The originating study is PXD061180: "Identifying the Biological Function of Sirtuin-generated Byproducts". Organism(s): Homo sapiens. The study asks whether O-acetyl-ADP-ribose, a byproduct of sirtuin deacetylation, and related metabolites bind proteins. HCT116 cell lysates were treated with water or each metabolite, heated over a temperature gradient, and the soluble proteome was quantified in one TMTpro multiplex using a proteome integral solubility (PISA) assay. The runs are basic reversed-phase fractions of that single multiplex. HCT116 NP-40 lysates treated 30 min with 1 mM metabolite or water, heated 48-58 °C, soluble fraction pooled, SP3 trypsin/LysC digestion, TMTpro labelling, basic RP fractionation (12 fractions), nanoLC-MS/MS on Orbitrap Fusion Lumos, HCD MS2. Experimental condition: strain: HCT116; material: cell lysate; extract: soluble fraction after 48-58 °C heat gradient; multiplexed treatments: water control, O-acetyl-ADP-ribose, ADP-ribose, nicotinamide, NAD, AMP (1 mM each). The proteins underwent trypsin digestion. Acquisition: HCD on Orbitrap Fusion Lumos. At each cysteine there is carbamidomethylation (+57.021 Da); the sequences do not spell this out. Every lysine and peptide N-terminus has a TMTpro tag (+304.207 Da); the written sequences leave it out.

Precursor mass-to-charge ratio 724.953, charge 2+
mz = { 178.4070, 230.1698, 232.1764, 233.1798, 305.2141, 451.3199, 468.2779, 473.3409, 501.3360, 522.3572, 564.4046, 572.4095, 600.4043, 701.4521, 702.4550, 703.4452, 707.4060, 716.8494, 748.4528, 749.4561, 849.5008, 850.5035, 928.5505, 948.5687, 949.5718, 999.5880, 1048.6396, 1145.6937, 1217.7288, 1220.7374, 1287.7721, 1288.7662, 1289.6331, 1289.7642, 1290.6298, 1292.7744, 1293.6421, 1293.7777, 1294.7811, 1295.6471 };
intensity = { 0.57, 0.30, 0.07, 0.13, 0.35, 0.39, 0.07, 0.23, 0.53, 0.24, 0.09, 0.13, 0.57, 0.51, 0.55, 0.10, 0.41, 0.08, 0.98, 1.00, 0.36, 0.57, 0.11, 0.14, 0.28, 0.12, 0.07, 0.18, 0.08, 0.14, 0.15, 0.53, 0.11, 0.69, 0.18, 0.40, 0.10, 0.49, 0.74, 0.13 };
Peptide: PVVTPEAK - 99%
Modified residues: only the fixed ones
Molecular formula: C54[13C]14H115N11[15N]4O18
Intensity explained: 34%
Backbone bonds with an ion: 5 of 7
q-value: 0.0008
Species: Homo sapiens
Precursor neutral mass: 1447.891 Da
Matched peaks: 451.3199 y1, 522.3572 y2, 748.4528 y4, 849.5008 y5, 948.5687 y6, 501.3360 b2, 600.4043 b3, 701.4521 b4, 473.3409 a2, 572.4095 a3, 305.2141 tag ion